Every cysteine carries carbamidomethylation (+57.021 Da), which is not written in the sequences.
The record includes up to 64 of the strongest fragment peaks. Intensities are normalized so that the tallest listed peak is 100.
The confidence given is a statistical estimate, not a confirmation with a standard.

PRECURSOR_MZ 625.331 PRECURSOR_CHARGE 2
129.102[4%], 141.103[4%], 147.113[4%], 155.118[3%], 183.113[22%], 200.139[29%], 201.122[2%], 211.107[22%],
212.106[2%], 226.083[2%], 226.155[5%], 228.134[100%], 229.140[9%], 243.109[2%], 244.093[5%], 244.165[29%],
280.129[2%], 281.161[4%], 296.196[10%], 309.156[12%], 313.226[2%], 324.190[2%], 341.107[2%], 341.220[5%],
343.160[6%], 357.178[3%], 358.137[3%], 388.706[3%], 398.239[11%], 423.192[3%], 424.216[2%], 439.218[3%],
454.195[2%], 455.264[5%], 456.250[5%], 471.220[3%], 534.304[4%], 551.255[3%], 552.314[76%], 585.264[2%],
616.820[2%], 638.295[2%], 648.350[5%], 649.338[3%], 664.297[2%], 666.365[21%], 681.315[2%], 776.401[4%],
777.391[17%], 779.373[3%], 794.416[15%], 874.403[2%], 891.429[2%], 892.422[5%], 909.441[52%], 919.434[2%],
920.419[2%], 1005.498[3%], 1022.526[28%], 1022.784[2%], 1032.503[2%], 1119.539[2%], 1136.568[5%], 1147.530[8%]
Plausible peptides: {"LNIDQNPGT(-h2o)APK": "very likely, 85%", "none of these": "long shot, 15%"}
Modifications: dehydration on T9
Formula: C54H88N16O18
Explained intensity: 81%
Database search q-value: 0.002
Observed mass: 1248.647 Da
Residues the ladder does not order: Q5-N6, T9-A10
Assignments: y(1)-H2O 129.102 | y(1) 147.113 | a(2) 200.139 | b(2)-NH3 211.107 | y(2)-H2O 226.155 | b(2) 228.134 | b(2) M+1 229.140 | int QN 243.109 | int DQ 244.093 | y(2) 244.165 | int PGT(-h2o)A 309.156 | a(3) 313.226 | b(3)-NH3 324.190 | b(3) 341.220 | int NID 343.160 | int IDQ 357.178 | int DQN 358.137 | y(8)-H2O^2+ 388.706 | y(4) 398.239 | b(4)-NH3 439.218 | y(5) 455.264 | b(4) 456.250 | int NIDQ 471.220 | y(6)-H2O 534.304 | y(6) 552.314 | precursor-NH3^2+ 616.820 | y(7)-H2O 648.350 | b(6)-NH3 681.315 | y(8)-H2O 776.401 | b(7)-H2O 777.391 | y(8) 794.416 | y(9)-H2O 891.429 | y(9)-NH3 892.422 | y(9) 909.441 | y(10)-NH3 1005.498 | y(10) 1022.526 | y(11)-NH3 1119.539 | y(11) 1136.568

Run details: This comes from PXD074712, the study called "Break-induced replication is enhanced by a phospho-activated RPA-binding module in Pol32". The study's record names Escherichia coli and Saccharomyces cerevisiae. Experimental condition: material: recombinant Trx-Pol32 RBM (aa 248-264) fusion protein expressed in E. coli; treatment: in vitro kinase reaction with TAP-tagged Cdc7. Peptides were produced with trypsin as the protease. These are HCD spectra acquired on Orbitrap Exploris 480.